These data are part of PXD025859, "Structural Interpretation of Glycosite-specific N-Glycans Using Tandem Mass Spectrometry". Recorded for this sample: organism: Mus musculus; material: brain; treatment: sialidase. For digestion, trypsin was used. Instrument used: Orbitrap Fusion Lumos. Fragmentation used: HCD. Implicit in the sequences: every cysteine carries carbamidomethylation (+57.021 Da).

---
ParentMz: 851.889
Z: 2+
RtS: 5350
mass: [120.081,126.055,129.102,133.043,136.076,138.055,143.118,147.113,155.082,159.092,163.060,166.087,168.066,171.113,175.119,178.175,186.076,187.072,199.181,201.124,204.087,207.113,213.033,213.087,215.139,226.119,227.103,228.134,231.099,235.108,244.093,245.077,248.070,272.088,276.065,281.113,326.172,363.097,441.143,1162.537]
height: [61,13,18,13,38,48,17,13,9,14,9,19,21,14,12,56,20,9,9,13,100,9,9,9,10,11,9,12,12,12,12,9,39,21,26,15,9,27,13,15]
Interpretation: GILGYTEDQVVSCDF (moderate)
Measured neutral mass: 1701.763 Da
Interpreted peaks: [(120.081, "immonium F"), (136.076, "immonium Y"), (363.097, "int. SCD"), (166.087, "y1"), (143.118, "a2"), (281.113, "y2"), (171.113, "b2"), (441.143, "y3"), (133.043, "immonium C(cam)")]